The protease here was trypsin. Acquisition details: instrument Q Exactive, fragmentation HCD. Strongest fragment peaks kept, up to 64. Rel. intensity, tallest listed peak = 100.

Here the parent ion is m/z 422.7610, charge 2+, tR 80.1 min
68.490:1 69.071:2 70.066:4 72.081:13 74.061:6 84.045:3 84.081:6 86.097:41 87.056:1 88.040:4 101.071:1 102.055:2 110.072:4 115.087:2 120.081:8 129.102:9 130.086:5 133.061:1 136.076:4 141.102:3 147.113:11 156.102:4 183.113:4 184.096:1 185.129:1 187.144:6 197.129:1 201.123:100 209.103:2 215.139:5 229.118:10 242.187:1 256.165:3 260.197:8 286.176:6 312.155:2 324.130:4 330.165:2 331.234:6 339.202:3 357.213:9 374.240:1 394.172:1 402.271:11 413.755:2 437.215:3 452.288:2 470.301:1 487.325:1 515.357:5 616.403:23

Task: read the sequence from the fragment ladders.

The 2+ precursor at m/z 422.7610 corresponds to a neutral mass of 843.507 Da.

y-ion series, C-terminus onward, starting at 19.018 (water plus a proton):
y1 147.113: +128.095 = K
y2 260.197: +113.084 = L/I
y3 331.234: +71.037 = A
y4 402.271: +71.037 = A
y5 515.357: +113.086 = L/I
y6 616.403: +101.046 = T
Final y -> MH+: 228.11 = maybe D + L/I, or E + V, or M + P; order not shown

Starting from a proton (1.007), the b series reads from the N-terminus:
b2 229.118: +228.111 = maybe D + L/I, or E + V, or M + P; order not shown
b3 330.165: +101.047 = T

Reading, N- to C-terminus: <gap 228.111>TLAALK (unresolved stretches are given as masses). Read L as L or I.

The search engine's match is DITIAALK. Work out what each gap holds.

DI weighs 228.111, for the gap of 228.111.
The whole peptide comes to 843.507 Da, against 843.507 measured.

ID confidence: near certain, 99%
Ions assigned: 74.061 -> imm(T), 84.081 -> imm(K-NH3), 86.097 -> imm(L/I), 88.040 -> a1+, 129.102 -> y1-H2O+, 130.086 -> y1-NH3+, 147.113 -> y1+, 185.129 -> IA internal, 187.144 -> IT-CO internal, 197.129 -> IT-H2O internal, 201.123 -> a2+, 215.139 -> IT internal, 229.118 -> b2+, 242.187 -> y2-H2O+, 256.165 -> IAA internal, 260.197 -> y2+, 286.176 -> TIA internal, 312.155 -> b3-H2O+, 330.165 -> b3+, 331.234 -> y3+, 357.213 -> TIAA internal, 402.271 -> y4+, 413.755 -> p-H2O++, 515.357 -> y5+, 616.403 -> y6+